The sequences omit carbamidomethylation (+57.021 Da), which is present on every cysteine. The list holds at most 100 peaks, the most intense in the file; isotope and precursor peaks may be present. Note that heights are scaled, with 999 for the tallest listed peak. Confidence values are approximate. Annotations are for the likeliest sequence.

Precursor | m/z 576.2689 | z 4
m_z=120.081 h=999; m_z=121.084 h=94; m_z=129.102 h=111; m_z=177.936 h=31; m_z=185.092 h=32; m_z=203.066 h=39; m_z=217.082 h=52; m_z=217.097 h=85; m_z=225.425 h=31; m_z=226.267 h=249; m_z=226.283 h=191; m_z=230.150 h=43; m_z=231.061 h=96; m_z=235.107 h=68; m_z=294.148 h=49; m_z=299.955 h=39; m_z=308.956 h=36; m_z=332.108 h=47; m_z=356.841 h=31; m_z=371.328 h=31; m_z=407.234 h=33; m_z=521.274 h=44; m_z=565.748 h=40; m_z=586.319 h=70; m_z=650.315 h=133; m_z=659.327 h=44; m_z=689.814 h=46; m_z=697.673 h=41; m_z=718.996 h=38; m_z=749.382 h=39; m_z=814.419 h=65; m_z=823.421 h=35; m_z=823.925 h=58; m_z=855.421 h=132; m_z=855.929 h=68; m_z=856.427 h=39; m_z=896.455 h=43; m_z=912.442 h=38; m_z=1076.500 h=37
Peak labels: y2 at 294.15, y3 at 407.23, y4 at 521.27, y5 at 650.32, y6 at 749.38, y7 at 896.46, y14(2+) at 855.42, y15(2+) at 912.44, y18(3+) at 719.00, y1-18 at 129.10, y2-64 at 230.15, y5-64 at 586.32, y14-64(2+) at 823.42, a2 at 235.11, int. PS at 185.09, int. DD-28 at 203.07, int. DT at 217.08, int. DD at 231.06, int. DDT at 332.11, immonium F at 120.08, immonium F iso1 at 121.08, y14-64(2+) iso1 at 823.93, y14(2+) iso1 at 855.93, y14(2+) iso2 at 856.43
Interpretation: FDDTNPSKEKDEFVENIM[Oxidation]K
How sure: near certain
Lower-ranked matches: none close
Mods: oxidation on M18 | Molecular formula: C99H152N24O37S | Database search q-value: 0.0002 | Protein: glutamate--tRNA ligase (CHLRE_11g467547v5, A8JF35) | Position in protein: 272-290

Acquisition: The study covers Synechocystis sp. PCC 6803 and Chlamydomonas reinhardtii. The study identifies interaction partners of the chloroplast protein VIA1 and the thylakoid remodelling factor VIPP1, using FLAG and anti-VIPP1 co-immunoprecipitation with mass spectrometry in Chlamydomonas reinhardtii under standard and high light, in wild type and via1 backgrounds, with bead-only or untagged controls. A FLAG IP of a tagged VIA1 ortholog in Synechocystis sp. PCC 6803 tests conservation. Experimental condition: extract: co-immunoprecipitation eluate, in-gel trypsin digest. The peptides result from digestion with trypsin. Spectra were acquired by HCD fragmentation.